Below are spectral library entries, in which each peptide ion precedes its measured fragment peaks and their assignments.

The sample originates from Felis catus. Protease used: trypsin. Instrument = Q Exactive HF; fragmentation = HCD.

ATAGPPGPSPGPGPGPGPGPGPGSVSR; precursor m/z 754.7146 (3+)
```
- 112.040 = 12
- 120.081 = 85
- 126.055 = 15
- 127.086 = 38
- 129.066 = 39 [int(AG)]
- 130.049 = 10
- 136.076 = 24
- 155.081 = 92 [b(2)-H2O]
- 167.082 = 14
- 169.098 = 9
- 173.092 = 17 [b(2)]
- 175.120 = 71 [y(1)]
- 194.050 = 9
- 208.666 = 28
- 208.690 = 47
- 212.104 = 14 [int(GPG)]
- 216.098 = 11
- 226.118 = 24 [b(3)-H2O]
- 228.338 = 12
- 240.097 = 19
- 242.147 = 15
- 252.135 = 48 [int(GPP)]
- 290.914 = 11
- 301.114 = 17
- 301.666 = 14 [y(6)^2+]
- 309.155 = 82 [int(GPPG)]
- 327.162 = 12
- 378.703 = 60 [y(8)^2+]
- 380.194 = 15 [b(5)-H2O]
- 387.271 = 16
- 407.210 = 13 [y(9)^2+]
- 418.211 = 12
- 423.234 = 13
- 436.216 = 13 [int(PPGPS)]
- 455.742 = 48 [y(10)^2+]
- 463.229 = 12 [int(PGPGPG)]
- 511.297 = 24
- 532.777 = 44 [y(12)^2+]
- 599.291 = 14
- 602.326 = 47 [y(6)]
- 609.814 = 39 [y(14)^2+]
- 647.318 = 16
- 659.344 = 18 [y(7)]
- 686.849 = 19 [y(16)^2+]
- 690.356 = 16
- 736.372 = 12 [b(9)]
- 744.372 = 18
- 756.399 = 58 [y(8)]
- 763.885 = 15 [y(18)^2+]
- 813.420 = 18 [y(9)]
- 853.493 = 14
- 884.454 = 39 [y(21)^2+]
- 885.453 = 51
- 910.474 = 100 [y(10)]
- 955.445 = 13
- 967.495 = 17 [y(11)]
- 1007.539 = 45
- 1044.524 = 13 [b(13)]
- 1064.547 = 52 [y(12)]
- 1091.521 = 18
- 1121.567 = 14 [y(13)]
- 1218.618 = 15 [y(14)]
- 1240.940 = 13
- 1250.609 = 14
```
Estimated probability: 99%